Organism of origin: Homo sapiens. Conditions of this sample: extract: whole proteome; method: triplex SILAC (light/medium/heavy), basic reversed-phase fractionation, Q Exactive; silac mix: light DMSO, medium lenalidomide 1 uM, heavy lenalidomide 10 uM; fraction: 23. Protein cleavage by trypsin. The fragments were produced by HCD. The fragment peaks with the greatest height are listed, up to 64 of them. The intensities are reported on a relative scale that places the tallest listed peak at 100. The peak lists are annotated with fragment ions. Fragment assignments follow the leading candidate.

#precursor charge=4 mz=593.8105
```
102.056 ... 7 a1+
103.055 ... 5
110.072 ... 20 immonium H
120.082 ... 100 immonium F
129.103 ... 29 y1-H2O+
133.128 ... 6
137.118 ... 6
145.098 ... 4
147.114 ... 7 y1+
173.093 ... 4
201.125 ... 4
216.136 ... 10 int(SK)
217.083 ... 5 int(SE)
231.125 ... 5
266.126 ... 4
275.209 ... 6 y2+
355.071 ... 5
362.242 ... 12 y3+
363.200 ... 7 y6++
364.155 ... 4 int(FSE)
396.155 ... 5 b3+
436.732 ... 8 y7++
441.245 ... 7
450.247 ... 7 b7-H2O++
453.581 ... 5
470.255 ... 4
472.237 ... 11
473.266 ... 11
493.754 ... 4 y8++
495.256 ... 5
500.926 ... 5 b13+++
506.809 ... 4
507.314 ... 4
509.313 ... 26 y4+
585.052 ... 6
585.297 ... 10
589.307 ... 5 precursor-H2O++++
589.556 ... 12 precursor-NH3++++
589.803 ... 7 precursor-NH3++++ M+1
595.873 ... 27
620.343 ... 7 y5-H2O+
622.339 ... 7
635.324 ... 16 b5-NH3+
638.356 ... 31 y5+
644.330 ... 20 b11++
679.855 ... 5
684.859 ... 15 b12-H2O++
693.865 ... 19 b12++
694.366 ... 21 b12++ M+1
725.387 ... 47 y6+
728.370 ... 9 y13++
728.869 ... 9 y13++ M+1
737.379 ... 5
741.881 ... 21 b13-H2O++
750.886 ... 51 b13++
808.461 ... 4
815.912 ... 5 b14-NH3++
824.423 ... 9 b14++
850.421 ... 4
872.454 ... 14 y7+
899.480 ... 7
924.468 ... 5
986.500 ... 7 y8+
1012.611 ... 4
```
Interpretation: EEHKKKHPDASVNFSEFSKK [high]
Precursor mass error: +8.8 ppm | Bond coverage: 11 of 19 | Organism: Homo sapiens | Precursor neutral mass: 2371.213 Da